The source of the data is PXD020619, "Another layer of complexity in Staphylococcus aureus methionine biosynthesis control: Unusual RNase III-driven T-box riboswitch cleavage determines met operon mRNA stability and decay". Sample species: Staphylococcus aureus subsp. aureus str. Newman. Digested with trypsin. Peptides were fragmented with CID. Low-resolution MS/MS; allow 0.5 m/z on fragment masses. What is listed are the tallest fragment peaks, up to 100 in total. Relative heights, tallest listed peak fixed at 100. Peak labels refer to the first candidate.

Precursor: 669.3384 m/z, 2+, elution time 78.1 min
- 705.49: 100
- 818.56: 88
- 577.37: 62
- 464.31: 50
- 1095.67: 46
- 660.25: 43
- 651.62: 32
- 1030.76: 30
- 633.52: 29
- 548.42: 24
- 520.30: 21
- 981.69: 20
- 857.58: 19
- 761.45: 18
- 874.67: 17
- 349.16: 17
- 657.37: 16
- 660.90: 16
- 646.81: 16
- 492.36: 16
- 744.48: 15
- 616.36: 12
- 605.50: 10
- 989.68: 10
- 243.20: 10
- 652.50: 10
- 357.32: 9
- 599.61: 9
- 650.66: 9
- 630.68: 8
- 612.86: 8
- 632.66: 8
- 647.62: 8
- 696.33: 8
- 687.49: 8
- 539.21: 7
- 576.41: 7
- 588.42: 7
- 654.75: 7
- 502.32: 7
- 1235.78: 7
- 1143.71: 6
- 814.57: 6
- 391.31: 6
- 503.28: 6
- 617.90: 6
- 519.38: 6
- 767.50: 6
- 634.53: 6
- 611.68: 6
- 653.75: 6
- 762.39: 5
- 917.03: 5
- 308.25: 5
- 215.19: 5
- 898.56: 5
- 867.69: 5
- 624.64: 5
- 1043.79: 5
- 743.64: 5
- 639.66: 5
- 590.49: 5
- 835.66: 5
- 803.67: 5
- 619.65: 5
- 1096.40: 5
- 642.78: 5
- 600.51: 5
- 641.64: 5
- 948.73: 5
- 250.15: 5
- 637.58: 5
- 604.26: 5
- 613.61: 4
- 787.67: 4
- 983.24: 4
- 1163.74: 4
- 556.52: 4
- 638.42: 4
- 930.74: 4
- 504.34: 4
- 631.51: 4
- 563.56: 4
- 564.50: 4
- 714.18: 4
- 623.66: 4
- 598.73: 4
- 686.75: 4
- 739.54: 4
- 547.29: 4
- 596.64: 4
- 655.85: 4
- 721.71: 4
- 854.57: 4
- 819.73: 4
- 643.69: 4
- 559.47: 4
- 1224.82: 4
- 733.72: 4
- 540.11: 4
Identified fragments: y3 +SSR at 349.16, y4 +D at 464.31, y5 +I at 577.37, y6 +Q at 705.49, y7 +L at 818.56, y8 +Y at 981.69, y9 +N at 1095.67, y9^2+ at 548.42, y10^2+ +E at 612.86, b2 +LE at 243.20, b3 +N at 357.32, b4 +Y at 520.30, b5 +L at 633.52, b6 +Q at 761.45, b7 +I at 874.67, b8 +D at 989.68, b10 +SS at 1163.74, y5-H2O at 559.47, y6-H2O at 687.49, b4-H2O at 502.32, b5-NH3 at 616.36, b6-NH3 at 744.48, b7-NH3 at 857.58, a2 at 215.19, a4 at 492.36, parent-H2O^2+ at 660.25, b5 13C at 634.53, b6 13C at 762.39, y7 13C at 819.73
Peptide: LENYLQIDSSR
ID confidence: almost certain, 99%
Modifications: none; Error: -0.0 ppm; From protein: N-acetyltransferase family protein (NWMN_2596, A0A0H3KAT2); Protein's organism: Staphylococcus aureus; Measured neutral mass: 1336.662 Da; Order taken from the database: none